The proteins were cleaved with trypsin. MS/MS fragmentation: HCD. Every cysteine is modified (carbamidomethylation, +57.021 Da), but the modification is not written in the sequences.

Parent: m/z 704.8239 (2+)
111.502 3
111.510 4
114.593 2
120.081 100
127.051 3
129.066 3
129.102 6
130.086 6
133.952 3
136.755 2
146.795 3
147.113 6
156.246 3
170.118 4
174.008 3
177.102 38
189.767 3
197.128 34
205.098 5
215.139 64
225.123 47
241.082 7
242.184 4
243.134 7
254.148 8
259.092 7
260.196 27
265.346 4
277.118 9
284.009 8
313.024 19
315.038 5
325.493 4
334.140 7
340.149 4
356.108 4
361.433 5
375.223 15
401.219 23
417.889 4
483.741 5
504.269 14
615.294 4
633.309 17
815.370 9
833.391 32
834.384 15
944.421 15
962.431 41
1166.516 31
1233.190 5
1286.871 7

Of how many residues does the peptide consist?
Its length is 12 residues.

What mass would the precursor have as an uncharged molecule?
1407.633 Da, where the mass equals 2 times (m/z − 1.00728).

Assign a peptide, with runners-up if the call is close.
ELGFEEAEEDIK
Match confidence: very high
Lower-ranked matches: n/a

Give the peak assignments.
y1 = 147.113; y2 = 260.196; y3 = 375.223; y4 = 504.269; y5 = 633.309; y7 = 833.391; y8 = 962.431; y10 = 1166.516; b2 = 243.134; y1-H2O = 129.102; y1-NH3 = 130.086; y2-H2O = 242.184; y5-H2O = 615.294; y7-H2O = 815.370; y8-H2O = 944.421; b2-H2O = 225.123; a2 = 215.139; int GF-CO = 177.102; int GF = 205.098; int EE-H2O = 241.082; int EE = 259.092; int FE = 277.118; int GFE = 334.140; Imm-F = 120.081

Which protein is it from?
Uridine phosphorylase 2 (UPP2, O95045), residues 81 to 92.

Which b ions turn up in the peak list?
b2.

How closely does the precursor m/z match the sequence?
From the calculated m/z, 704.8276, an error of -5.2 ppm follows.

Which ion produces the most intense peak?
The m/z 120.081 peak is Imm-F, meaning the immonium ion of phenylalanine.